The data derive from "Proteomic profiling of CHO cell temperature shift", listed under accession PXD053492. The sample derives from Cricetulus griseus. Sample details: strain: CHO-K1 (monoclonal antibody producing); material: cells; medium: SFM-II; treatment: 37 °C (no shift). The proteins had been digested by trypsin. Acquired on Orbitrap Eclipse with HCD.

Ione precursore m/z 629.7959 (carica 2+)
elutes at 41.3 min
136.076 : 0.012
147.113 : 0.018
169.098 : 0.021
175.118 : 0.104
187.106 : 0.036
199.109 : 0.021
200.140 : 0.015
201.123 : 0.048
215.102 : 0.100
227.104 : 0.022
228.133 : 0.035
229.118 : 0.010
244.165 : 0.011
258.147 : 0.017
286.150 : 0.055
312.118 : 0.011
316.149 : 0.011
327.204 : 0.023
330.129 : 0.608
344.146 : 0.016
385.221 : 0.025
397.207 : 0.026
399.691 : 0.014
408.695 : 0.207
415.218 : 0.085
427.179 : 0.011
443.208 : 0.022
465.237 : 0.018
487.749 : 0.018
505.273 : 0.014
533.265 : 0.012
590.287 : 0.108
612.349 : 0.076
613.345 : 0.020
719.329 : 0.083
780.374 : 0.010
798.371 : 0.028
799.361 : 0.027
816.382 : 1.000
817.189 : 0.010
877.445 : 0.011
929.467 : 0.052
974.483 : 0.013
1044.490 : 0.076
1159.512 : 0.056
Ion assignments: y(1) (175.118) | y(4) (533.265) | y(5) (590.287) | y(6) (719.329) | y(7) (816.382) | y(7)(2+) (408.695) | y(8) (929.467) | y(8)(2+) (465.237) | y(9) (1044.490) | y(10) (1159.512) | b(2) (215.102) | b(3) (330.129) | b(4) (443.208) | y(2)-18 (286.150) | y(7)-18 (798.371) | y(7)-17 (799.361) | y(7)-18(2+) (399.691) | b(3)-18 (312.118) | a(2) (187.106) | a(4) (415.218) | int. PE-28 (199.109) | int. DL-28 (201.123) | int. PE (227.104) | int. DL (229.118) | int. DDL (344.146) | int. LPEG (397.207)
ID: VDDLPEGTQER
Posterior probability: 0.99
Other contenders: -
Modifications: none
Calculated mass: 1257.5837 Da
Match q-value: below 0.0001
Source protein: Sister chromatid cohesion protein DCC1 (LOC118237659, A0A9J7GJK9)
Position in protein: 421-431
Organism: Cricetulus griseus